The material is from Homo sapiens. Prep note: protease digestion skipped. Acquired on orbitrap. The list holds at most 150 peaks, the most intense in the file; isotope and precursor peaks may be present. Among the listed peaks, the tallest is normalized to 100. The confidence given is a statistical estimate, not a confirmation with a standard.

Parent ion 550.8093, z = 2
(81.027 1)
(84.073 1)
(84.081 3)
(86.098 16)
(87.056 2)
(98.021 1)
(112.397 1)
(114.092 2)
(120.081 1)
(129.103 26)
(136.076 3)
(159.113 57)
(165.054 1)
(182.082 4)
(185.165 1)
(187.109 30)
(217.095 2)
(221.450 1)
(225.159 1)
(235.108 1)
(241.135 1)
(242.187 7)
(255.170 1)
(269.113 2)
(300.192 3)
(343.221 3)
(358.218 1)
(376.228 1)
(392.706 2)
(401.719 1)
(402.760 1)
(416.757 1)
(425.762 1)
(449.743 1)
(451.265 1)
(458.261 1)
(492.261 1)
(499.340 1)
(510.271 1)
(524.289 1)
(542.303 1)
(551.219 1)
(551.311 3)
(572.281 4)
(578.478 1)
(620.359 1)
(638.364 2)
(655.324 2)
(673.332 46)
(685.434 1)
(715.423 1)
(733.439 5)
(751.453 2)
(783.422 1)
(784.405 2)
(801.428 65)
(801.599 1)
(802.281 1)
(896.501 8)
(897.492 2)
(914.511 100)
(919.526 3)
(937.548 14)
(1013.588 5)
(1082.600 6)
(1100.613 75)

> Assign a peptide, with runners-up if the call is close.
SVLKTRFSY (99%)

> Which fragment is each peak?
imm. K-NH3 (84.081); imm. L/I (86.098); imm. F (120.081); imm. Y (136.076); a(2) (159.113); y(1) (182.082); b(2) (187.109); int FS-H2O (217.095); int FS (235.108); int LK (242.187); y(2) (269.113); b(3) (300.192); b(6)++ (343.221); y(6)-NH3++ (392.706); b(7)++ (416.757); b(8)-H2O++ (451.265); int TRFS (492.261); p-NH3++ (542.303); y(4) (572.281); y(5)-H2O (655.324); y(5) (673.332); b(6) (685.434); y(6)-H2O (783.422); y(6)-NH3 (784.405); y(6) (801.428); y(7)-H2O (896.501); y(7)-NH3 (897.492); y(7) (914.511); b(8) (919.526); y(8) (1013.588); p (1100.613)

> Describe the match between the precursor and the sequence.
The expected m/z is 550.8086, making the error +1.3 ppm.

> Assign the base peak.
The peak at m/z 914.511 is y(7): the last 7 residues (LKTRFSY), charge 1+.

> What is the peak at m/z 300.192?
The peak at m/z 300.192 is b(3): the first 3 residues (SVL), charge 1+.